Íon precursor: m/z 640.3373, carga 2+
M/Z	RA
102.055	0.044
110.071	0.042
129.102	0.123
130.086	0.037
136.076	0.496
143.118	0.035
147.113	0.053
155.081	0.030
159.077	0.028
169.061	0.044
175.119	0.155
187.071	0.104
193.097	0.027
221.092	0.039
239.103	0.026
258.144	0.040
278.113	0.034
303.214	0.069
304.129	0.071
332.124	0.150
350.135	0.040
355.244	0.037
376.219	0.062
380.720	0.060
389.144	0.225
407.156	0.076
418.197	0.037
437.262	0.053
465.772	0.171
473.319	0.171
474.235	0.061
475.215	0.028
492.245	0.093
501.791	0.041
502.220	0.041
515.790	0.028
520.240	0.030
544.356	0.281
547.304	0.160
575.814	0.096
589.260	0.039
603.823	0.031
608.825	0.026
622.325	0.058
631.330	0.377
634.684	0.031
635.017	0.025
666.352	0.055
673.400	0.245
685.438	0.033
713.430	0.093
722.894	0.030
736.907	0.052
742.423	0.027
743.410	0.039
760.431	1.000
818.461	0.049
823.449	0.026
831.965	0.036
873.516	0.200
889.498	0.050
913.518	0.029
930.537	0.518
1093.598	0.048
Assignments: 175.119 [y1], 303.214 [y2], 473.319 [y4], 544.356 [y5], 673.400 [y6], 760.431 [y7], 380.720 [y7++], 873.516 [y8], 437.262 [y8++], 930.537 [y9], 465.772 [y9++], 1093.598 [y10], 547.304 [y10++], 575.814 [y11++], 187.071 [b2], 350.135 [b3], 407.156 [b4], 520.240 [b5], 742.423 [y7-H2O], 743.410 [y7-NH3], 913.518 [y9-NH3], 169.061 [b2-H2O], 332.124 [b3-H2O], 389.144 [b4-H2O], 589.260 [b6-H2O], 102.055 [a1], 159.077 [a2], 492.245 [a5], 631.330 [precursor-H2O++], 193.097 [int. GY-CO], 221.092 [int. GY], 258.144 [int. GLS], 278.113 [int. GYG], 136.076 [imm(Y)]
Leading candidate: EGYGLSEAGIKR (very high)
Modifications: none
Calculated mass: 1278.6568 Da
Precursor error: +2.5 ppm
Share of listed intensity explained: 79%
Cleavages seen: 10 of 11
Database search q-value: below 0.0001
Neutral mass: 1278.660 Da
Further peaks fit a co-eluting peptide: RVVKTEPGYATELVTQK (3+, m/z 640.36): 147.113 [y1], 355.244 [b3], 376.219 [y3], 713.430 [b6], 818.461 [y7], 889.498 [y8]

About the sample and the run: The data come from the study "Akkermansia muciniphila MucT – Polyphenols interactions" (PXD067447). The sample was obtained from Akkermansia muciniphila ATCC BAA-835. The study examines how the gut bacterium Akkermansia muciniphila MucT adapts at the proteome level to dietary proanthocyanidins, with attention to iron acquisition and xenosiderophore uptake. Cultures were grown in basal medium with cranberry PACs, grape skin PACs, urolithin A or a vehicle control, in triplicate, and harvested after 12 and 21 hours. The proteins underwent trypsin digestion. Spectra were recorded on Orbitrap Exploris 480 using HCD fragmentation.